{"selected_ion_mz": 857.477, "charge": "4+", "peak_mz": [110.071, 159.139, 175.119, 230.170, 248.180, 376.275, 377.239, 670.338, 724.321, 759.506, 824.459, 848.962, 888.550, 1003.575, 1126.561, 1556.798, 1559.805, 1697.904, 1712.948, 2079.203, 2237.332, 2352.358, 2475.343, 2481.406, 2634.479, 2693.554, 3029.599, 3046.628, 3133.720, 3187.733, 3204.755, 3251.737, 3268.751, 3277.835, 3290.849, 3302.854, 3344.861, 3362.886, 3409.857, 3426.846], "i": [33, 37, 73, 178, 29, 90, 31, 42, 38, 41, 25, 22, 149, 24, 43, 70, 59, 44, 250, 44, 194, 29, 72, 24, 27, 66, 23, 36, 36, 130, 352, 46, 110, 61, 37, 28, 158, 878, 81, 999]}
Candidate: (+229.16)-NM(+15.99)QDLVEDLK(+229.16)NK(+229.16)YEDEINK(+229.16)R, 90%
Mods: a TMT 6/10/11-plex tag on the N-terminus, oxidation on M2, a TMT 6/10/11-plex tag on K10, a TMT 6/10/11-plex tag on K12 and a TMT 6/10/11-plex tag on K19 | Molecular formula: C137[13C]16H252N34[15N]4O47S | Stretches of unproven order: N1-D4, L5-V6, L9-E14, I17-K19
Fragment assignments: 175.119 (y(1)); 759.506 (y(4)); 888.550 (y(5)); 1003.575 (y(6)); 2237.332 (y(12)); 2352.358 (y(13)); 2481.406 (y(14)); 2693.554 (y(16)); 670.338 (b(4)-CH4SO); 1126.561 (b(8)-CH4SO); 2475.343 (b(15)-CH4SO); 230.170 (whole tag)

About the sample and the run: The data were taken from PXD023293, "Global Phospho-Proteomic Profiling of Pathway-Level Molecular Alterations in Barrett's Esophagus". Organism(s): Homo sapiens. Recorded for this sample: material: esophageal biopsy; multiplexed: Barrett's esophagus, paired adjacent normal and non-Barrett's control biopsies. Proteolysis: trypsin. Instrument = Q Exactive HF-X. Fragments with a clear isotope pattern were recalculated as singly charged ions.